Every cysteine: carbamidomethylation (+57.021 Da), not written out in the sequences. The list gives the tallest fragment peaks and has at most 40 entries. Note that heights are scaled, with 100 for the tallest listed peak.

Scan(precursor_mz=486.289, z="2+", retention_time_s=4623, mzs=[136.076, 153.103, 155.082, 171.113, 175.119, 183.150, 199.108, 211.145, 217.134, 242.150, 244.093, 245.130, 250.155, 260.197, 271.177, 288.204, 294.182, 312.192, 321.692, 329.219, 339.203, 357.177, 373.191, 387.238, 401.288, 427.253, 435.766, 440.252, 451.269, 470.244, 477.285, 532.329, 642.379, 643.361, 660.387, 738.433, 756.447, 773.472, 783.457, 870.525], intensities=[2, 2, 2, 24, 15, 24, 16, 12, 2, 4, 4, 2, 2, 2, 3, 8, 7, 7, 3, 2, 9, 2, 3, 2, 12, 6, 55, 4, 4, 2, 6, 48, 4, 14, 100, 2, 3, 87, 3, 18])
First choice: TPLQMLLR
Probability: 0.99
PTMs: none
Calculated mass: 970.5634 Da
Explained intensity: 93%
Bonds covered: 7 of 7
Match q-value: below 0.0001
Neutral mass: 970.563 Da
Explained peaks:
* 660.387 = y_5
* 773.472 = y_6
* 435.766 = y_7 2+
* 532.329 = y_4
* 171.113 = a_2
* 183.150 = internal-PL-CO
* 870.525 = y_7
* 199.108 = b_2
* 175.119 = y_1
* 643.361 = y_5-NH3
* 211.145 = internal-PL
* 401.288 = y_3
* 339.203 = internal-PLQ
* 288.204 = y_2
* 312.192 = b_3
* 294.182 = b_3-H2O
* 477.285 = parent-H2O 2+
* 427.253 = y_7-NH3 2+
* 242.150 = internal-LQ
* 440.252 = b_4
* 271.177 = y_2-NH3
* 756.447 = y_6-NH3
* 373.191 = internal-LQM
* 245.130 = internal-ML
* 387.238 = y_6 2+
* 470.244 = internal-PLQM

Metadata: Taxonomy: Moorella thermoacetica ATCC 39073. Proteins extracted with 1% SDS and 8 M urea, sonicated, trypsin digested, C18 spin column cleanup; EASY-nano-LC 1200 coupled to Orbitrap Fusion Lumos, DDA, label-free. Sample details: strain: ATCC 39073. Proteins were subjected to digestion with trypsin. Instrument: Orbitrap Fusion Lumos; fragmentation: HCD.